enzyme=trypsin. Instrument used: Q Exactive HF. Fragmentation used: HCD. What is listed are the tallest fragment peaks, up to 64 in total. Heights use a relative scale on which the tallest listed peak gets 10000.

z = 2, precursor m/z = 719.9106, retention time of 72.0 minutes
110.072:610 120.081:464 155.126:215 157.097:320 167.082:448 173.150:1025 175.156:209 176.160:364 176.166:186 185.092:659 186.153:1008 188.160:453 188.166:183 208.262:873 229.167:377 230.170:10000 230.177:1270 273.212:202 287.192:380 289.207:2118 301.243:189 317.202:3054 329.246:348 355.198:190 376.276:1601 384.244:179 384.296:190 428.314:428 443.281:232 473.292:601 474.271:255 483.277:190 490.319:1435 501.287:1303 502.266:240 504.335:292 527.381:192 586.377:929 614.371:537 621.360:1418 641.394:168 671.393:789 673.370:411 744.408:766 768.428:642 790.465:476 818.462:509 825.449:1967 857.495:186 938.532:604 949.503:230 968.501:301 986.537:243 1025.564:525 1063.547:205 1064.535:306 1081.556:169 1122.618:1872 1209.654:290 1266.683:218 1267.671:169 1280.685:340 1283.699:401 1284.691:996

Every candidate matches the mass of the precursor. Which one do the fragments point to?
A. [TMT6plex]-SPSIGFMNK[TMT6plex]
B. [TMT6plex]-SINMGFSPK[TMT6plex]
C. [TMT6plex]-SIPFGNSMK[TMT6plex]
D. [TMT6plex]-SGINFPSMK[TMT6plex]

Candidate A.

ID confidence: confident
Peak annotations:
Imm-F: 120.081
int. PS-CO: 157.097
int. PS-H2O: 167.082
int. PS: 185.092
whole tag: 230.170
a1: 289.207
b1: 317.202
int. PSIG: 355.198
y1: 376.276
a3: 473.292
b3-H2O: 483.277
y2: 490.319
b3: 501.287
int. PSIGF: 502.266
a4: 586.377
b4: 614.371
y3: 621.360
b5: 671.393
y4: 768.428
a6: 790.465
b6: 818.462
y5: 825.449
y6: 938.532
b7: 949.503
y7: 1025.564
b8: 1063.547
y8: 1122.618